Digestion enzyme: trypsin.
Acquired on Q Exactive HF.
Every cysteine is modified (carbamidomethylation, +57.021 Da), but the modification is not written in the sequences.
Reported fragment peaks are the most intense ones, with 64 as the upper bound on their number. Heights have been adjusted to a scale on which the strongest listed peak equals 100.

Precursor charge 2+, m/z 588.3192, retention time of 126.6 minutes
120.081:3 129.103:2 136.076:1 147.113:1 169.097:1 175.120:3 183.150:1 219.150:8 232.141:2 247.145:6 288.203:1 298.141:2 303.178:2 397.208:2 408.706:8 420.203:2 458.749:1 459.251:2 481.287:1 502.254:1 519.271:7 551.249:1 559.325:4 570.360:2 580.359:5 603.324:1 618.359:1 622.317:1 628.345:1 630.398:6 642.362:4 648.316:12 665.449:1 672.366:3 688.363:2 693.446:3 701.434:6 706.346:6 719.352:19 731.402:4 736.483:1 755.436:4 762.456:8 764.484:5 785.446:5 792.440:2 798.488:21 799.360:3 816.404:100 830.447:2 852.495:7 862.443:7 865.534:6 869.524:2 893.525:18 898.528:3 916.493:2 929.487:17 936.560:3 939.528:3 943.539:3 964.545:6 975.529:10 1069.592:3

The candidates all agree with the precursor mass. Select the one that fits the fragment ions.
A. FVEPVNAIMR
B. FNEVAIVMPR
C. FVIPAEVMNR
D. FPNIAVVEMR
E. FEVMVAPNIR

C. b and y ions matched to peaks: 3 for A, 1 for B, 9 for C, 2 for D and 2 for E.

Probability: 99%
Fragment assignments:
ion	m/z
immonium F	120.08
internal PA	169.10
y1	175.12
a2	219.15
b2	247.15
internal PAE	298.14
internal PAEV	397.21
y7²⁺	408.71
y3	420.20
y4	519.27
y5	648.32
y6	719.35
y7	816.40
y8	929.49
Probable second peptide in the scan: VRPQVLAEAPASAALLR, charge 3, m/z 588.02; its peaks: y2 288.20, b4 481.29, b5 580.36, y6 630.40, b6 693.45, y7 701.43, b7 764.48, y8 798.49, y9 869.52, b8 893.53